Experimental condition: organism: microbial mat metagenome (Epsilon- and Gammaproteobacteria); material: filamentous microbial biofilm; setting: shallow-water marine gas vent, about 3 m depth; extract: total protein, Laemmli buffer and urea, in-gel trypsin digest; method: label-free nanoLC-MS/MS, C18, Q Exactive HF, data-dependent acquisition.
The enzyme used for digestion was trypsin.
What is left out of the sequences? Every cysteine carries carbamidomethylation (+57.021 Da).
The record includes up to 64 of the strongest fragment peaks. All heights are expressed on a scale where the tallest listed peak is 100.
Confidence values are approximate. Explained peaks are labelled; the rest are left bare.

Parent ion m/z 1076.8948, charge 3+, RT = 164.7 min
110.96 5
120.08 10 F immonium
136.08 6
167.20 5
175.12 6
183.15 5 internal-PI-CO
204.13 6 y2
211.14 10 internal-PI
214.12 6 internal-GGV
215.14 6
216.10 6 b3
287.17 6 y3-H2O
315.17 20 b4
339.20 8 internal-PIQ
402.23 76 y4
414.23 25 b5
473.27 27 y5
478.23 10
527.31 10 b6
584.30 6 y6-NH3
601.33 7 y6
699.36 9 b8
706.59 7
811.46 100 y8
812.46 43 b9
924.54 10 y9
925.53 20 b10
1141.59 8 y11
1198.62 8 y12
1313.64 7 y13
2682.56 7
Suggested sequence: TGGVVIGDIIAPIFFNTAEDGGCIPIQAPTGK, very high
Mods: only the fixed ones
Chemical formula: C145H230N36O45S
Calculated monoisotopic mass: 3227.6537 Da
Mass error: +2.8 ppm
Share of listed intensity explained: 89%
Backbone bonds with an ion: 16 of 31
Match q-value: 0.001
Measured neutral mass: 3227.663 Da